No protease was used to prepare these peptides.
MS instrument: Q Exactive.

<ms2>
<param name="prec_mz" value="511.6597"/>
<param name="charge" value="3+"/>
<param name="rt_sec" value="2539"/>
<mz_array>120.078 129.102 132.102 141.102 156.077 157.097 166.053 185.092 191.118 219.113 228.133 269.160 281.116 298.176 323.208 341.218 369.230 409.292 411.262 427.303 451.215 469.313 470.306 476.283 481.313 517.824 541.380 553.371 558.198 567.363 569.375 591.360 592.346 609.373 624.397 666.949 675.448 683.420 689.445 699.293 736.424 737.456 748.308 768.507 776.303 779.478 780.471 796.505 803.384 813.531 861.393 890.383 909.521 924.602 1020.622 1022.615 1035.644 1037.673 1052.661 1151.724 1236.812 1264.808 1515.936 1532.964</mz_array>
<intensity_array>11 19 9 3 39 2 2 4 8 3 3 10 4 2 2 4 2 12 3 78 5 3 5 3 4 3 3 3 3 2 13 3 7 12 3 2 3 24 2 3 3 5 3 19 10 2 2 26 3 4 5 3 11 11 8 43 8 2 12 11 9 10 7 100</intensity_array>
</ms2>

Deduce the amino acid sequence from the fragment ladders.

The precursor is at m/z 511.6597, its charge is 3+, and its neutral mass is 1531.957 Da.

Take water plus a proton (19.018) as the start and read the y series from the C-terminus:
y1 156.077: +137.059 = H
y2 269.160: +113.083 = L/I
y4 481.313: +212.153 = a gap (could be L/I + V, in either order)
y5 609.373: +128.060 = Q
y6 737.456: +128.083 = K
What remains between the final y ion and the whole peptide (MH+)? 795.51 = a gap, not read here

b series, N-terminal end first, starting from the mass of a proton (1.007):
b? 470.306: +469.299 = a gap, not read here
b? 569.375: +99.069 = V
b? 683.420: +114.045 = N
b? 796.505: +113.085 = L/I
b? 924.602: +128.097 = K
b? 1052.661: +128.059 = Q
b? 1151.724: +99.063 = V
b? 1264.808: +113.084 = L/I
Delta mass, final b ion to full peptide (MH+ minus water): 250.15 = a gap (could be H + L/I, in either order)

Together the steps give (469.299 Da)VNLKQVLLH, with each open stretch written as its mass. I and L are not distinguished.

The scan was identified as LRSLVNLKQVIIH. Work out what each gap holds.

The gap of 469.299 is LRSL, calculated 469.301.
Whole peptide: calculated 1531.956 Da, measured 1531.957.

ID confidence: 99%
Explained peaks: 156.08 [y1], 269.16 [y2], 341.22 [QVI internal], 369.23 [y6^2], 469.31 [LKQV internal], 470.31 [b4], 481.31 [y4], 517.82 [b9-H2O^2], 541.38 [a5], 567.36 [b10-H2O^2], 569.38 [b5], 592.35 [y5-NH3], 609.37 [y5], 624.40 [b11-NH3^2], 683.42 [b6], 689.45 [b12^2], 737.46 [y6], 768.51 [a7], 779.48 [b7-NH3], 796.51 [b7], 924.60 [b8], 1035.64 [b9-NH3], 1052.66 [b9], 1151.72 [b10], 1236.81 [a11], 1264.81 [b11], 1532.96 [precursor]